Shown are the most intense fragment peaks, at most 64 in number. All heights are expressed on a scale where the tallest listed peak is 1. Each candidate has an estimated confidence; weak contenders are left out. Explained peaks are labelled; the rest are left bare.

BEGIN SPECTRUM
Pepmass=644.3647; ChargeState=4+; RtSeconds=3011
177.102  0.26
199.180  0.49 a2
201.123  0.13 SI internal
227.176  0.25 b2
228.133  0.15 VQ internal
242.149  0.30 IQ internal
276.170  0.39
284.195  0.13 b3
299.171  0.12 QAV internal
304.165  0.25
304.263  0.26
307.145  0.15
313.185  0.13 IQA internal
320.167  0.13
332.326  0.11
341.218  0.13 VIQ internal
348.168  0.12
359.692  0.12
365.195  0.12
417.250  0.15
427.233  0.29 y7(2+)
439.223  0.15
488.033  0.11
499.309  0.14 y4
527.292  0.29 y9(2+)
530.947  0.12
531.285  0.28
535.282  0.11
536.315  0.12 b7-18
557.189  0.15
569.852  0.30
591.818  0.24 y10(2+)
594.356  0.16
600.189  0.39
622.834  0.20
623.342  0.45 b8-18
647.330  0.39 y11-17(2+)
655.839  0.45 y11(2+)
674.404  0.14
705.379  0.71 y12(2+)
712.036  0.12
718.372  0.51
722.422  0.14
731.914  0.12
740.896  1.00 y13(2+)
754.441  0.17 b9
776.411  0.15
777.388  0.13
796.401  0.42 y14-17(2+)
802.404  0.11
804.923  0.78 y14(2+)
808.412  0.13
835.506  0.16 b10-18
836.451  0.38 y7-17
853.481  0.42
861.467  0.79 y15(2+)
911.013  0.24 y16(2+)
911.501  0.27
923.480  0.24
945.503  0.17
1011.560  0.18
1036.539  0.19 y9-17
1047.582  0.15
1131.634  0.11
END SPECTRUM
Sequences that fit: {"ILGAGAASIVIQAVQETVPQEPARR": "very high"}
Mods: none | Mass error: +0.3 ppm | Cleavages seen: 12 of 24 | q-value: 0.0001 | Observed mass: 2573.430 Da

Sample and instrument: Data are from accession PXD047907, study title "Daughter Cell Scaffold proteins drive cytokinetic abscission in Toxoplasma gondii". Source organism: Toxoplasma gondii GT1. Recorded for this sample: material: tachyzoites. Proteolysis was carried out with trypsin. The spectra were recorded on Q Exactive.